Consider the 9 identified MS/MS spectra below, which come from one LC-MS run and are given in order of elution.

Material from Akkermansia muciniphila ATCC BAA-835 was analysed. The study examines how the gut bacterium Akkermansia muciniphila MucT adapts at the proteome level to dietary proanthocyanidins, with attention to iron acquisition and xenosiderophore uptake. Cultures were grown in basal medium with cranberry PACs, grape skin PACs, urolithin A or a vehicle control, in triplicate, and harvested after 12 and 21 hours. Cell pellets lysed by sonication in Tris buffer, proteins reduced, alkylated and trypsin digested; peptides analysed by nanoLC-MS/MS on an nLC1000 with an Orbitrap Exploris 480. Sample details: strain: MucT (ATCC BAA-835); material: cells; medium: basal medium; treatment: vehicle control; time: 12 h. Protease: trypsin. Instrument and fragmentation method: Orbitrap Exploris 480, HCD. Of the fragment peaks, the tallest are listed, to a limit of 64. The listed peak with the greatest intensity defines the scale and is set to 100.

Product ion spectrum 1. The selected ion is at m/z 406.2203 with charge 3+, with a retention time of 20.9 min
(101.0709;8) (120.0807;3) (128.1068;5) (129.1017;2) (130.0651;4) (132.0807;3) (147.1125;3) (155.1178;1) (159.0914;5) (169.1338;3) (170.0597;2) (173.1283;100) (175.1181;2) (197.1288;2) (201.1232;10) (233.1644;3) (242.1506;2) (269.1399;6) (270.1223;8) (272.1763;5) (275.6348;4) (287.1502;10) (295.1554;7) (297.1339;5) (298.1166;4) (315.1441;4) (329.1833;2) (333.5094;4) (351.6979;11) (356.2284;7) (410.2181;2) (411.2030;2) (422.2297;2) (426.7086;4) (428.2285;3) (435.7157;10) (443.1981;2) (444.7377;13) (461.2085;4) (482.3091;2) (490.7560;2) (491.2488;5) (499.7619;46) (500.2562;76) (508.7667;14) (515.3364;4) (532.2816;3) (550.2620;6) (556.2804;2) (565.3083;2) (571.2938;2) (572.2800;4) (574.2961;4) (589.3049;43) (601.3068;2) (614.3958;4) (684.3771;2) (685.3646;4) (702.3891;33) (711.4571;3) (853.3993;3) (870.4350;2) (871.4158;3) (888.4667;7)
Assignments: y1 147.1125, y4 532.2816, y5 589.3049, y5^2 295.1554, y6 702.3891, y6^2 351.6979, y7 888.4667, y7^2 444.7377, y8^2 508.7667, y9^2 565.3083, b2 201.1232, b3 329.1833, b6 685.3646, y1-H2O 129.1017, y5-H2O 571.2938, y5-NH3 572.2800, y6-H2O 684.3771, y8-H2O^2 499.7619, y8-NH3^2 500.2562, a2 173.1283, int(IQ) 242.1506, int(QW-CO) 287.1502, int(QW) 315.1441, int(IQW) 428.2285, int(GNRD) 443.1981, imm Q 101.0709, imm W 159.0914
Candidate peptides:
#1 SIQWLGNRDK, 99%
Modifications: none
Precursor error: +2.5 ppm
Bond coverage: 7 of 9
Order taken from the database: N7-D9

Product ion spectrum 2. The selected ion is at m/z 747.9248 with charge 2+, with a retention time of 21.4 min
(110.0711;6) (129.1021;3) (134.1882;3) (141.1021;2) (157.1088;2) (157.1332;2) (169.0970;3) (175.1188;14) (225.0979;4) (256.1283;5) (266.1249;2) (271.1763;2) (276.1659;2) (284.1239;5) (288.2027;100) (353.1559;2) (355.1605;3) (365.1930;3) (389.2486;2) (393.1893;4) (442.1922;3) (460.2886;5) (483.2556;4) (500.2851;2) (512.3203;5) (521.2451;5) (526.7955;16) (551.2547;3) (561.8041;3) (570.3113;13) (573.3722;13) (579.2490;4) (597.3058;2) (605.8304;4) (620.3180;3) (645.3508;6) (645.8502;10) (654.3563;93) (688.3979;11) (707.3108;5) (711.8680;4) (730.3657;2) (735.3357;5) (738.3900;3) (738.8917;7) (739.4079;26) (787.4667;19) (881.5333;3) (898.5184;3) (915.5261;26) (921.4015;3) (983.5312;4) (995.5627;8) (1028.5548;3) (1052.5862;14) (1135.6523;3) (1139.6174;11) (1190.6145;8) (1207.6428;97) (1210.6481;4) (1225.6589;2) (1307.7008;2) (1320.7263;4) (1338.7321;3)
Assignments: y1 175.1188, y2 288.2027, y4 500.2851, y9 983.5312, y11 1225.6589, y12 1338.7321, b4 512.3203, b8 881.5333, b9 995.5627, b11 1207.6428, b12 1320.7263, y1-H2O 157.1088, y2-NH3 271.1763, y4-NH3 483.2556, y5-NH3 597.3058, b11-NH3 1190.6145, prec-NH3^2 739.4079
Candidate peptides:
#1 RILEQAGINPDIR, 99%
Modifications: none
Precursor error: +2.4 ppm
Bond coverage: 7 of 12
Order taken from the database: L3-E4, Q5-I8, P10-D11

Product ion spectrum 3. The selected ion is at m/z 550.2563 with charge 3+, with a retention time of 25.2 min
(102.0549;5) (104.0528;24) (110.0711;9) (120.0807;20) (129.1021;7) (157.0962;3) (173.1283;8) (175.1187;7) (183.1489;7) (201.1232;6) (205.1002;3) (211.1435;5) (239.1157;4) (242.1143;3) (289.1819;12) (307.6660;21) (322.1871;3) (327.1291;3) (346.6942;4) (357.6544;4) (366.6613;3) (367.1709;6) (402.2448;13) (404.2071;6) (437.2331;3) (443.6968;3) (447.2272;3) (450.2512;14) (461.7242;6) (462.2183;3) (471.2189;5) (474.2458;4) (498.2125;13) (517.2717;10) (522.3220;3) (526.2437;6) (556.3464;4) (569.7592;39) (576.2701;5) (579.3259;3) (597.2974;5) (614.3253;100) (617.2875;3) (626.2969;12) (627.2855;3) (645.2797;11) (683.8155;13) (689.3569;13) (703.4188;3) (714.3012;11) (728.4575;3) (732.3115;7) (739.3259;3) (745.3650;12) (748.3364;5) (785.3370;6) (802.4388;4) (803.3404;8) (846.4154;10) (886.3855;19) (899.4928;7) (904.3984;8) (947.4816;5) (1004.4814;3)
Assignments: y1 175.1187, y3 402.2448, y4 517.2717, y5 614.3253, y5^2 307.6660, y6 745.3650, y7 846.4154, y9 1004.4814, b2 239.1157, b3 367.1709, b4 498.2125, b5 645.2797, b6 732.3115, b6^2 366.6613, b8 904.3984, y5-NH3 597.2974, b6-H2O 714.3012, b6-H2O^2 357.6544, b7-H2O 785.3370, b8-H2O 886.3855, b8-H2O^2 443.6968, a5 617.2875, int(PDN) 327.1291, imm M 104.0528, imm H 110.0711, imm F 120.0807
Candidate peptides:
#1 HTQMFSATMPDNIR, 99%
Modifications: none
Precursor error: -1.6 ppm
Bond coverage: 11 of 13
Order taken from the database: H1-T2, N12-I13

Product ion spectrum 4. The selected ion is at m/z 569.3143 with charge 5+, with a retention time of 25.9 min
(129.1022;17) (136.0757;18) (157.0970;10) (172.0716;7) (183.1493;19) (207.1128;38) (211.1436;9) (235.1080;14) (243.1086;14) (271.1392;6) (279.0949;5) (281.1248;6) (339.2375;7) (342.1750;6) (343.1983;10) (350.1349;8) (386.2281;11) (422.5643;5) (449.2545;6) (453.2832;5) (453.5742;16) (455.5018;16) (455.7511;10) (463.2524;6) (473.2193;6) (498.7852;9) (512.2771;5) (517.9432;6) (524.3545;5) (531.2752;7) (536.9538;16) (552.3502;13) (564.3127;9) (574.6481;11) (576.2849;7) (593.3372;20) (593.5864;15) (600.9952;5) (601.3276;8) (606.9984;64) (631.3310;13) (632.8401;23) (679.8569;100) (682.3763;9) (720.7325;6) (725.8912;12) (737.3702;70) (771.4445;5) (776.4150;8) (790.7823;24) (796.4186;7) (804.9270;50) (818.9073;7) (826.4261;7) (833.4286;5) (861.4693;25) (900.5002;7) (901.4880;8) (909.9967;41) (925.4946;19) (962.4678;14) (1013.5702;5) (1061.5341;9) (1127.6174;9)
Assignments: y8 771.4445, y8^2 386.2281, y9 900.5002, y10 1013.5702, y11 1127.6174, y11^2 564.3127, y12^2 632.8401, y13^2 682.3763, y14^2 725.8912, y15^2 776.4150, y15^3 517.9432, y16^2 804.9270, y16^3 536.9538, y17^2 861.4693, y17^3 574.6481, y18^2 909.9967, y18^3 606.9984, y21^3 720.7325, y23^3 790.7823, b2 157.0970, b3 271.1392, b4 342.1750, b5 473.2193, b9 925.4946, b9^2 463.2524, y16-NH3^2 796.4186, y18-NH3^2 901.4880, a2 129.1022, int(GN) 172.0716, int(PL-CO) 183.1493, int(PL) 211.1436, int(GNA) 243.1086, int(PLK) 339.2375, int(PLKN) 453.2832, int(PLKNV) 552.3502
Candidate peptides:
#1 VGNAMPLKNVPLGTSVHNIEIRPGSGGK, 99%
Modifications: none
Precursor error: +2.4 ppm
Bond coverage: 17 of 27
Order taken from the database: V1-G2, P6-L7, K8-N9, I21-K28
Probable second peptide in the scan: AYDPSLVEEKWQSR, charge 3, m/z 569.95; its peaks: b2 235.1080, b3 350.1349, y4 576.2849, y6 833.4286, y7 962.4678, y8 1061.5341

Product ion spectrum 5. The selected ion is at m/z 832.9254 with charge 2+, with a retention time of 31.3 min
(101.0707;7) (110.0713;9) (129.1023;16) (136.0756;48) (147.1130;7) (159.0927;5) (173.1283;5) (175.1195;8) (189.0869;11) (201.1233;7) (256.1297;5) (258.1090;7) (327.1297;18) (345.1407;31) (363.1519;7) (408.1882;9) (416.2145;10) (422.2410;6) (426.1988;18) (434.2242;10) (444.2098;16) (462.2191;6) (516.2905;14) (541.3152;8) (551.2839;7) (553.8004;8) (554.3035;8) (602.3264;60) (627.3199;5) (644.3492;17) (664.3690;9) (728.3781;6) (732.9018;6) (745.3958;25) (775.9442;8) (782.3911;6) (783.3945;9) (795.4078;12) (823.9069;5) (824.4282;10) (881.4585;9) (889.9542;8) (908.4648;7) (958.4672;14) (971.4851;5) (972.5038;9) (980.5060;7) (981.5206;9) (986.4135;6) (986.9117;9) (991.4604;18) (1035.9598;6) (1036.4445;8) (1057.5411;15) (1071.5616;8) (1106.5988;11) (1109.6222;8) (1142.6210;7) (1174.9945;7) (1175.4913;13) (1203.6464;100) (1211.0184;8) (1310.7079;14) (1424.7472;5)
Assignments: y1 147.1130, y9 1106.5988, y9^2 553.8004, y10 1203.6464, y10^2 602.3264, b2 189.0869, b4 363.1519, b5 462.2191, y1-H2O 129.1023, b3-H2O 258.1090, b4-H2O 345.1407, b5-H2O 444.2098, a5 434.2242, int(VPPQ) 422.2410, int(PPQVE) 551.2839, int(PPQVEL) 664.3690, imm Q 101.0707, imm Y 136.0756, y9^2 isotope 554.3035
Candidate peptides:
#1 TSSSVPPQVELMYVK, 90%
Modifications: none
Precursor error: -7.7 ppm
Bond coverage: 5 of 14
Order taken from the database: T1-S2, P7-V14

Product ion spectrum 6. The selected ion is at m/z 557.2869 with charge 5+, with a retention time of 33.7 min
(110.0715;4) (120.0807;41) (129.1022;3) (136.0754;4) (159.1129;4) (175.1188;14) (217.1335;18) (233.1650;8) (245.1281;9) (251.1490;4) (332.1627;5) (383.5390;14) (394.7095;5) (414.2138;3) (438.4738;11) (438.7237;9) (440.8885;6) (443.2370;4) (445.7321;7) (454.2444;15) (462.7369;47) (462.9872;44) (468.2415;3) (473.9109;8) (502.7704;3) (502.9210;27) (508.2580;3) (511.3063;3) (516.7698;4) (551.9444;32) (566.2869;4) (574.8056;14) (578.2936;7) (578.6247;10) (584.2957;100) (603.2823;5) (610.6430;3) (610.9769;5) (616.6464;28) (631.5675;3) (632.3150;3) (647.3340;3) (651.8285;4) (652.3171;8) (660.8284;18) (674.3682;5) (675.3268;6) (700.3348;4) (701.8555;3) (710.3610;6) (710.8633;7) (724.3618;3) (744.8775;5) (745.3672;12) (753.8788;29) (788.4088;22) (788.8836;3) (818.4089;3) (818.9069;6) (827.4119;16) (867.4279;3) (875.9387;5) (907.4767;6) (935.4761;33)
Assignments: y1 175.1188, y10^2 574.8056, y10^3 383.5390, y11^2 632.3150, y12^2 660.8284, y12^3 440.8885, y13^2 710.3610, y13^3 473.9109, y14^2 753.8788, y14^3 502.9210, y15^2 827.4119, y15^3 551.9444, y16^2 875.9387, y16^3 584.2957, y17^3 616.6464, b4 511.3063, b5 674.3682, b6 788.4088, b6^2 394.7095, b7 935.4761, b7^2 468.2415, b8^2 516.7698, y10-NH3^2 566.2869, y12-H2O^2 651.8285, y12-NH3^2 652.3171, y13-NH3^2 701.8555, y14-H2O^2 744.8775, y14-NH3^2 745.3672, y15-H2O^2 818.4089, y15-NH3^2 818.9069, y16-NH3^2 867.4279, b8-NH3^2 508.2580, a2 233.1650, a7 907.4767, int(FP-CO) 217.1335, int(FP) 245.1281, int(LH) 251.1490, int(PFS) 332.1627, int(LHY) 414.2138, imm H 110.0715, imm F 120.0807, imm Y 136.0754, y13^2 isotope 710.8633
Candidate peptides:
#1 FILHYNFPPFSVGDTGRFGGQNRR, 99%
Modifications: none
Precursor error: +3.3 ppm
Bond coverage: 12 of 23
Order taken from the database: F1-H4, T15-R23

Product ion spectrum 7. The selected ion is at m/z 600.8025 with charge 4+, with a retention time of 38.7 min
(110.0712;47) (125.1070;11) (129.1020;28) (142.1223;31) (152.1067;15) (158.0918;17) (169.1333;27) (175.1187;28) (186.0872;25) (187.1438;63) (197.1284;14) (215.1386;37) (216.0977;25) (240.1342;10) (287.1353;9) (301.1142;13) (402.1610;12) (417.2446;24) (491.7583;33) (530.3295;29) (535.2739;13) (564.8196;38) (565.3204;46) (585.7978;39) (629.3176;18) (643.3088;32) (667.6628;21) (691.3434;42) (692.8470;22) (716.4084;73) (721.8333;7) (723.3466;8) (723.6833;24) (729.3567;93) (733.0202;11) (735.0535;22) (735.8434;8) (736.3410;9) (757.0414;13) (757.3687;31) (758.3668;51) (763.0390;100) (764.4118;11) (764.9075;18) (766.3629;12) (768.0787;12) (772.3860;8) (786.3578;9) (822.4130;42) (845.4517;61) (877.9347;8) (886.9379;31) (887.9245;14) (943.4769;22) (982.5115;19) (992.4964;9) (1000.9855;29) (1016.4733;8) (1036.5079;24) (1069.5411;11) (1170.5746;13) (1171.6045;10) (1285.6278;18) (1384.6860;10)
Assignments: y1 175.1187, y3 417.2446, y4 530.3295, y5 716.4084, y6 845.4517, y7 982.5115, y7^2 491.7583, y8 1069.5411, y8^2 535.2739, y9^2 585.7978, y10 1285.6278, y10^2 643.3088, y11 1384.6860, y11^2 692.8470, y12^2 758.3668, y13^2 822.4130, y14^2 886.9379, y15^2 943.4769, y15^3 629.3176, y16^2 1000.9855, y16^3 667.6628, y17^2 1036.5079, y17^3 691.3434, y18^3 729.3567, y19^3 763.0390, b2 215.1386, b7 757.3687, y1-NH3 158.0918, y2-NH3 287.1353, y14-H2O^2 877.9347, b2-H2O 197.1284, a2 187.1438, int(NA) 186.0872, int(TN) 216.0977, int(NAD) 301.1142, int(TNAD) 402.1610, imm H 110.0712
Candidate peptides:
#1 LTNADLEKMVDTSHEWIIER, 99%
Modifications: none
Precursor error: +0.7 ppm
Bond coverage: 18 of 19
Order taken from the database: I18-E19

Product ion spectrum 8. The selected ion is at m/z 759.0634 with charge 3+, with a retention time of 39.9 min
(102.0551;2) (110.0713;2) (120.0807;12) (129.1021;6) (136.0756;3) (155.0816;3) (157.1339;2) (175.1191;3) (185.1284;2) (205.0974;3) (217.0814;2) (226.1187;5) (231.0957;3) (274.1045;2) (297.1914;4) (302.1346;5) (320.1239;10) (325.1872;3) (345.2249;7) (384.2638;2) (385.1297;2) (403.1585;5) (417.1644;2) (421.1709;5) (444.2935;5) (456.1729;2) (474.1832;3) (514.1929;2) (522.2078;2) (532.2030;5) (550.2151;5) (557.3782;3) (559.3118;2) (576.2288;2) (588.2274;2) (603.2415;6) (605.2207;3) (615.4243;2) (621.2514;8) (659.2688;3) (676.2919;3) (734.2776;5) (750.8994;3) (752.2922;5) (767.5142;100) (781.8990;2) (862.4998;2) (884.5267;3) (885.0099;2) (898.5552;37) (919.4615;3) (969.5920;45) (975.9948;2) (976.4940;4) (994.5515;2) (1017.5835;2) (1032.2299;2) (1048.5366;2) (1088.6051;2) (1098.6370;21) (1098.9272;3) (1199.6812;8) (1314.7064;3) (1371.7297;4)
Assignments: y6 615.4243, y10 1017.5835, y11 1088.6051, y17^2 919.4615, y18^2 975.9948, b2 155.0816, b3 226.1187, b4 325.1872, y1-H2O 129.1021, a4 297.1914, imm E 102.0551, imm F 120.0807, y18^2 isotope 976.4940
Candidate peptides:
#1 GPAVIFESQEEACEGILAGKVK, 90%
Modifications: none
Precursor error: +5.2 ppm
Bond coverage: 7 of 21
Order taken from the database: G1-P2, F6-E11, C13-I16, L17-K22
Probable second peptide in the scan: FGDTEAMPLLVAVR, charge 2, m/z 759.90; its peaks: y1 175.1191, b2 205.0974, b3 320.1239, y3 345.2249, b4 421.1709, y4 444.2935, b5 550.2151, y5 557.3782, b6 621.2514, b7 752.2922, y7 767.5142, y8 898.5552, y9 969.5920, y10 1098.6370, y11 1199.6812, y12 1314.7064, y13 1371.7297

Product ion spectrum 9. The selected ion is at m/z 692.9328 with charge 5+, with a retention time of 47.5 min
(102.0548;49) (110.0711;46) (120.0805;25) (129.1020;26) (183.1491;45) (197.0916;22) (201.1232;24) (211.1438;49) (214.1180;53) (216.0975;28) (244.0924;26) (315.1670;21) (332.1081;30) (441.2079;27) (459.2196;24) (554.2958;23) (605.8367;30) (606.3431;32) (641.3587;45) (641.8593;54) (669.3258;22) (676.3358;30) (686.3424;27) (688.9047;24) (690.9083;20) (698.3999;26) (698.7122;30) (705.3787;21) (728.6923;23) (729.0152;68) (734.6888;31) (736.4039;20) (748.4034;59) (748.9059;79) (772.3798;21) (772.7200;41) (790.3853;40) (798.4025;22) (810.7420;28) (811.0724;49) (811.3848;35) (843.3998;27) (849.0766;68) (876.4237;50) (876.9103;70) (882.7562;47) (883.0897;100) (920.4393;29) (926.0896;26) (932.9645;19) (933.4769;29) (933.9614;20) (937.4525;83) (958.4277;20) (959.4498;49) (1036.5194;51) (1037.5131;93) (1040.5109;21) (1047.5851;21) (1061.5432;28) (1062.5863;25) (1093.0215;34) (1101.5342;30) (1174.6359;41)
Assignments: y6 676.3358, y7 790.3853, y8 937.4525, y9 1036.5194, y16^2 959.4498, y18^2 1037.5131, y19^2 1101.5342, y19^3 734.6888, y20^3 772.3798, y21^3 810.7420, y22^3 849.0766, y23^3 882.7562, b2 214.1180, b3 315.1670, b5 459.2196, b7 686.3424, y1-H2O 129.1020, y8-NH3 920.4393, y19-NH3^2 1093.0215, b2-NH3 197.0916, b5-H2O 441.2079, b6-H2O 554.2958, b7-NH3 669.3258, int(TDD) 332.1081, imm E 102.0548, imm H 110.0711, imm F 120.0805, y20^3 isotope 772.7200, y21^3 isotope 811.0724, y23^3 isotope 883.0897
Candidate peptides:
#1 VNTGSLNETDDIQGVSHFLEHMVFNGSTHFK, 99%
Modifications: none
Precursor error: +3.5 ppm
Bond coverage: 15 of 30
Order taken from the database: V1-N2, G4-S5, L6-N7, G14-V15, S16-M22, G26-K31